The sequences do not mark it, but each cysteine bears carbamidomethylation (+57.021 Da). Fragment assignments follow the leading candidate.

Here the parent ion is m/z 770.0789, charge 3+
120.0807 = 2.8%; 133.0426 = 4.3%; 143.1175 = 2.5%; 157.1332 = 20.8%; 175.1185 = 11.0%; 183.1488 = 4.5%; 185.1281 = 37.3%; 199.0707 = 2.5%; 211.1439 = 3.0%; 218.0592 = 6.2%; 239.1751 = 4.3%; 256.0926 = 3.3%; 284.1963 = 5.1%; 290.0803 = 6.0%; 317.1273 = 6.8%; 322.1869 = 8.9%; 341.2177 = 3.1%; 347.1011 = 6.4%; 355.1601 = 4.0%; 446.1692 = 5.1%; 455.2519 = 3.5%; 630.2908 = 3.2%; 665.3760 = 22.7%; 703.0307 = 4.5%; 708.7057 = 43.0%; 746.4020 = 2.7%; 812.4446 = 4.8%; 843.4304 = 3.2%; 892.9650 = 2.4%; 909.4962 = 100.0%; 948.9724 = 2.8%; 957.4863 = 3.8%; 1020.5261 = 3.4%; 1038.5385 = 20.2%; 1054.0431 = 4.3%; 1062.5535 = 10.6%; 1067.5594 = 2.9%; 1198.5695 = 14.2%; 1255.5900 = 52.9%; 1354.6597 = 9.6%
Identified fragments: [(157.1332, "a2"), (175.1185, "y1"), (185.1281, "b2"), (708.7057, "y18+++"), (746.4020, "y19+++"), (843.4304, "y7-NH3"), (948.9724, "y16-NH3++"), (957.4863, "y16++"), (1054.0431, "y18-NH3++"), (1062.5535, "y18++"), (1067.5594, "b19++")]
ID: ALPLEVLTNAYQISLEEARR with a sodium ion in place of a proton (+21.982 Da) (unlocalised), probability 40%; something unlisted, probability 60%

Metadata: Sample details: organism: Brassica napus; material: rapeseed protein isolate; extract: alkaline extraction, acid precipitation, soluble at pH 7.2, ultrafiltration 3 kDa. Proteolysis was carried out with trypsin. The fragmentation method was HCD, and the measurements were made on Orbitrap Exploris 480.